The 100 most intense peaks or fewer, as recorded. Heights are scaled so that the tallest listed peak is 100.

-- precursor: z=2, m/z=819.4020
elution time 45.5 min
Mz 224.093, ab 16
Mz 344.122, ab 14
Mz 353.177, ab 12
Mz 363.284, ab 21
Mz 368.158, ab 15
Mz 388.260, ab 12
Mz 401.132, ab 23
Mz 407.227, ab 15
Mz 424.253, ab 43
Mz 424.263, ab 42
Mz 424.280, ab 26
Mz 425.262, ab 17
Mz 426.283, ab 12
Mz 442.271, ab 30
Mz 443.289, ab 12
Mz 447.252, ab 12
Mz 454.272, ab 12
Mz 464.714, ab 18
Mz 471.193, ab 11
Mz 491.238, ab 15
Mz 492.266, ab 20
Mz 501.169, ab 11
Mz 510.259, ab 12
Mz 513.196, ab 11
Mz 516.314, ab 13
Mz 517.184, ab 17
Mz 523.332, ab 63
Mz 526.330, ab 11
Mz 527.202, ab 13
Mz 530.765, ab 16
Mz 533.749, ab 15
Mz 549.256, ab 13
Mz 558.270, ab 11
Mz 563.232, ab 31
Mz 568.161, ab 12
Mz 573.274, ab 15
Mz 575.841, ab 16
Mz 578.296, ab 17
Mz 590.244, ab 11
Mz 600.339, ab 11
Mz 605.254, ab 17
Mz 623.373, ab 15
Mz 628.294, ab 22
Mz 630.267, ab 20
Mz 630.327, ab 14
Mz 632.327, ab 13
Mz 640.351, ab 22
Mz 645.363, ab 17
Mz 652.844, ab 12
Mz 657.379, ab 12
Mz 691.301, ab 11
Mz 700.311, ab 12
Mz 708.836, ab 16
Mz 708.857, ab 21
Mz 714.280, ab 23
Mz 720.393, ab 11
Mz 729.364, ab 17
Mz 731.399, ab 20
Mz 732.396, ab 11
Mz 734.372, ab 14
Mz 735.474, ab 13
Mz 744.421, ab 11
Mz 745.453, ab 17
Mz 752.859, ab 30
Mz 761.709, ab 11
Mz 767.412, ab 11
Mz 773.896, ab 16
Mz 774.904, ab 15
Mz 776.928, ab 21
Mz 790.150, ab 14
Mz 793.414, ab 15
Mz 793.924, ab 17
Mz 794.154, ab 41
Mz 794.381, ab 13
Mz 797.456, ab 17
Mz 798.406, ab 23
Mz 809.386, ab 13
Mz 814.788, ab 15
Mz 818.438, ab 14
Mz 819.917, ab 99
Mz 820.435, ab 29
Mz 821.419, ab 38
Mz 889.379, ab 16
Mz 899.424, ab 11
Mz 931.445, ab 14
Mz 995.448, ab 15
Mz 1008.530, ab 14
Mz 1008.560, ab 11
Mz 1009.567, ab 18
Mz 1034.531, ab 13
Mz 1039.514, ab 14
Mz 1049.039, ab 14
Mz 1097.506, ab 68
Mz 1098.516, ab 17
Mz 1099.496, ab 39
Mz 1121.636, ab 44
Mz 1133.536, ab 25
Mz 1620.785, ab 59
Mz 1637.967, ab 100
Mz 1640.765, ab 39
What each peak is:
1121.64 y_9
714.28 b_7-NH3
630.27 b_6
517.18 b_5
645.36 y_5
1008.53 y_8
516.31 y_4
388.26 y_3
744.42 y_6
Possible peptides:
1) C[Carbamidomethyl]GNNALTYVEQQIK	fairly high
Formula: C69H112N20O24S; Calculated monoisotopic mass: 1636.7879 Da; Share of listed intensity explained: 8%; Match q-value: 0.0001; Neutral mass: 1636.789 Da; Order not fixed by the main ion series: C1-A5, T7-Y8, Q12-K14

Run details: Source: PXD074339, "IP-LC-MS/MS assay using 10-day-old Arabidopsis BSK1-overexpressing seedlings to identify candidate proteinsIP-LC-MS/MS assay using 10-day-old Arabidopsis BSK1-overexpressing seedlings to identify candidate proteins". The origin of the sample is Arabidopsis thaliana. Sample conditions: material: seedlings; time: 10 days; extract: anti-GFP immunoprecipitation. For digestion, trypsin was used. Fragment spectra were generated by CID and measured on timsTOF Pro.